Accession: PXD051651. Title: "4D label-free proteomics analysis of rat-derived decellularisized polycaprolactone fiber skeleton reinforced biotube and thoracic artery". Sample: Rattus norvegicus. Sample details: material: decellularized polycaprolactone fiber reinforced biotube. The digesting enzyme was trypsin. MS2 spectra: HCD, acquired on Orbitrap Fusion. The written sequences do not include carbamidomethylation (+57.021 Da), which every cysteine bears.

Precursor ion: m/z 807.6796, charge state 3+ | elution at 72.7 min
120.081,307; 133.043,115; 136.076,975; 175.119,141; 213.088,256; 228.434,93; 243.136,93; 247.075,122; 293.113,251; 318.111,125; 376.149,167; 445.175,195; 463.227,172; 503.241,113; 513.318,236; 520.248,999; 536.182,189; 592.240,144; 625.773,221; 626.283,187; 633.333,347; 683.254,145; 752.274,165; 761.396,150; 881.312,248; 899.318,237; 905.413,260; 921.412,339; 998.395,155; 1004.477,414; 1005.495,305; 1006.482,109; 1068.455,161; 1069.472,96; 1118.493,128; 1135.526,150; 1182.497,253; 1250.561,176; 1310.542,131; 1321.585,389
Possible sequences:
  [Delta:H(2)C(2)]-EGYCFSEVLQNM[Oxidation]CQIGSSNR 90%
Modified residues: an acetaldehyde adduct on the N-terminus and oxidation on M12; Monoisotopic mass: 2420.0195 Da; Error: -1.1 ppm
Labelled peaks: y5 = 520.25 | immonium Y = 136.08 | y6 = 633.33 | y8 = 921.41 | immonium F = 120.08 | b2 = 213.09 | y10 = 1182.50 | b7-H2O = 881.31 | b7 = 899.32 | b4 = 536.18 | y4 = 463.23 | b3 = 376.15 | b6-H2O = 752.27 | y9 = 1068.46 | b8 = 998.40 | y7 = 761.40 | b5 = 683.25 | y1 = 175.12 | y11 = 1310.54 | immonium C(cam) = 133.04